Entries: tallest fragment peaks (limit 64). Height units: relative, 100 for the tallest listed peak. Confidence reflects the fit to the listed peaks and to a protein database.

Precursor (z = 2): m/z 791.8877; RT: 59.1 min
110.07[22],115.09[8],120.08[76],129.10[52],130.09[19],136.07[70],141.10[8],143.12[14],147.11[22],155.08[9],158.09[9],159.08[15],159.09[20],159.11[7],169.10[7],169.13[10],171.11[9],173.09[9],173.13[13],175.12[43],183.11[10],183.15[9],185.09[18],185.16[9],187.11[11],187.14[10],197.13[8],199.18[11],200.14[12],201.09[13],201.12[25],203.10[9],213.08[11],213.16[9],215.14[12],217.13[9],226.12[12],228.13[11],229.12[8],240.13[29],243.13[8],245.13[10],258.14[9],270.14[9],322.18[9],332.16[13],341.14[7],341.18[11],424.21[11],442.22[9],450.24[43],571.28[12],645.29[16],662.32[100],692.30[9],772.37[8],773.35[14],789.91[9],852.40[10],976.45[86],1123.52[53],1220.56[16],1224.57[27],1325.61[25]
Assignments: [(120.08, "immonium F"), (158.09, "y1-NH3"), (159.08, "b2"), (159.09, "immonium W"), (159.11, "internal-SV-CO"), (169.10, "internal-SV-H2O"), (173.13, "internal-VT-CO"), (175.12, "y1"), (183.11, "internal-VT-H2O"), (185.09, "internal-PD-CO"), (187.11, "internal-SV"), (201.12, "internal-VT"), (203.10, "internal-TT"), (213.08, "internal-PD"), (226.12, "internal-QP"), (240.13, "b3-H2O"), (258.14, "b3"), (322.18, "y2"), (341.14, "internal-QPD"), (341.18, "b4-H2O"), (442.22, "b5-H2O"), (450.24, "y3"), (645.29, "y5-NH3"), (662.32, "y5"), (772.37, "y6-H2O"), (773.35, "y6-NH3"), (976.45, "y7"), (1123.52, "y8"), (1224.57, "y9"), (1325.61, "y10")]
ID: ASVTTFWQPDQFR (confidence 0.99)
Elemental formula: C73H103N19O21
Precursor mass error: +2.1 ppm
Matched intensity: 60%
Backbone bonds with an ion: 9 of 12
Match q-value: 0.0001
Organism: Phaeodactylum tricornutum
Order not fixed by the main ion series: A1-S2, W7-Q8, P9-D10

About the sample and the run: Sample origin: Phaeodactylum tricornutum. The sample: material: cells. The proteins had been digested by trypsin. The peptides were measured on Q Exactive Plus.